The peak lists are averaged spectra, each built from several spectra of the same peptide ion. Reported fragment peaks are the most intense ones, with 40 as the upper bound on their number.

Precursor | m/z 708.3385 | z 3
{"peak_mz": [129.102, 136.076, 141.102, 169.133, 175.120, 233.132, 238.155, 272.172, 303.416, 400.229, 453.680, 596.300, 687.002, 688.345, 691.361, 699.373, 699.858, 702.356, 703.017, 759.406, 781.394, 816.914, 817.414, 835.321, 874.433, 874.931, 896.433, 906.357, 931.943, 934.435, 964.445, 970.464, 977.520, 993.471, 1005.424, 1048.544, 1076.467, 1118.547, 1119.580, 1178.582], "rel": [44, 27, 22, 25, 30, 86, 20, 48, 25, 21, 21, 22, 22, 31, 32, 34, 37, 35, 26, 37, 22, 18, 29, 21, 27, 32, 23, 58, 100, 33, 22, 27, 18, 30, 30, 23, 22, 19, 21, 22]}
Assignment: M(ox)IDDDGYRPNVGIVIC(cam)NR, 90%
Chemical formula: C88H143N27O30S2 | Matched intensity: 33% | From protein: RNA pyrophosphohydrolase (rppH, P0A776)
Interpreted peaks:
  136.076 imm. Y
  175.120 y1+
  233.132 a2+
  687.002 precursor-CH4SO+++
  759.406 y13++
  816.914 y14++
  817.414 y14++ M+1
  874.433 y15++
  874.931 y15++ M+1
  931.943 y16++

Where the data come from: Source species: Escherichia coli. Fragmentation used: HCD.